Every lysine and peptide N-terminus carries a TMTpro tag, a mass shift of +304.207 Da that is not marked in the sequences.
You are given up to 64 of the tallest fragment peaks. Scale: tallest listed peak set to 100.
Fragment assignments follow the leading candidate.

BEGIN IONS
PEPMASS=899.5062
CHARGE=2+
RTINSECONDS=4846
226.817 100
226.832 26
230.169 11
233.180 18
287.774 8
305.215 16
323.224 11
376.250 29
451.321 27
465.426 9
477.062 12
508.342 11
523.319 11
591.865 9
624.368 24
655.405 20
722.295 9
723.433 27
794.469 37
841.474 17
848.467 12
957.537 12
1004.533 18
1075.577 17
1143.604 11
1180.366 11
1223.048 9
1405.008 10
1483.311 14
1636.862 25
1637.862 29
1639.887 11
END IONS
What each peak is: 305.215: intact tag; 376.250: b1; 451.321: y1; 508.342: y2; 523.319: b2; 624.368: b3; 655.405: y3; 723.433: b4; 794.469: b5; 841.474: y5; 957.537: b6; 1004.533: y6; 1075.577: y7; 1143.604: b8
Proposed peptide: AFTVAYADFGK, firm
Chemical formula: C73[13C]14H130N14[15N]4O22
Calculated monoisotopic mass: 1796.9958 Da
Share of listed intensity explained: 46%
Cleavages seen: 9 of 10
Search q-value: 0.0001
Protein: Uncharacterized protein (Bd1743, Q6MM95)
Species: Bdellovibrio bacteriovorus
Measured neutral mass: 1796.998 Da

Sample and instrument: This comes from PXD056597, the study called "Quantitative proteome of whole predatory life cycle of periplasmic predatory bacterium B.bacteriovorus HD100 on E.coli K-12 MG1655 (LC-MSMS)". The origin of the sample is Bdellovibrio bacteriovorus HD100. Experimental condition: strain: HD100 and K-12 MG1655; material: cell pellet; genotype: wild type; medium: Ca/HEPES buffer. Proteolysis was carried out with trypsin. Instrument for these spectra: Orbitrap Fusion Lumos.